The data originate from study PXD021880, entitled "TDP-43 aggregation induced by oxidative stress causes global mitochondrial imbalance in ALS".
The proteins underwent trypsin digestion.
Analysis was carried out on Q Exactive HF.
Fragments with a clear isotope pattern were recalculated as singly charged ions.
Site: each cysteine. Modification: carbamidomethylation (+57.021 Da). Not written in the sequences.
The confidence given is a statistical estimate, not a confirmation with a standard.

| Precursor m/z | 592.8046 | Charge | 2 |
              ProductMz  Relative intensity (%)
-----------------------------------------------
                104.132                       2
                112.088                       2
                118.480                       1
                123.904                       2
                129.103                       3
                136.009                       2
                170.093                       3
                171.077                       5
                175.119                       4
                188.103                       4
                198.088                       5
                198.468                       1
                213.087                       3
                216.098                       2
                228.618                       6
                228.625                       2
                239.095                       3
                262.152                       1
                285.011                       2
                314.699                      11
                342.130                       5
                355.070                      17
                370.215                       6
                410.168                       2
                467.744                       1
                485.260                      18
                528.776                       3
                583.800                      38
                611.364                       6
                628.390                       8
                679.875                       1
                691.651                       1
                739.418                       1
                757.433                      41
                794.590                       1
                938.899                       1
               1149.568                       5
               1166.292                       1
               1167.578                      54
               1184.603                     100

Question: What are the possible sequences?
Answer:
#1 QSPDEPLRSR 99%

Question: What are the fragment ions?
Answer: 175.119 y1 | 262.152 y2 | 628.390 y5 | 314.699 y5++ | 757.433 y6 | 485.260 y8++ | 528.776 y9++ | 216.098 b2 | 611.364 y5-NH3 | 739.418 y6-H2O | 370.215 y6-H2O++ | 198.088 b2-H2O | 410.168 b4-H2O | 188.103 a2 | 583.800 precursor-H2O++ | 1184.603 precursor | 213.087 internal PD | 342.130 internal PDE | 112.088 R-NH3 immonium

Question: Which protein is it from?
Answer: TAR DNA-binding protein 43 (Tardbp, Q921F2), residues 182 to 191.

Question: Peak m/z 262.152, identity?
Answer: The peak at m/z 262.152 comes from y2, that is, the last 2 residues (SR), charge 1+.

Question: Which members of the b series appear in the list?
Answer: b2.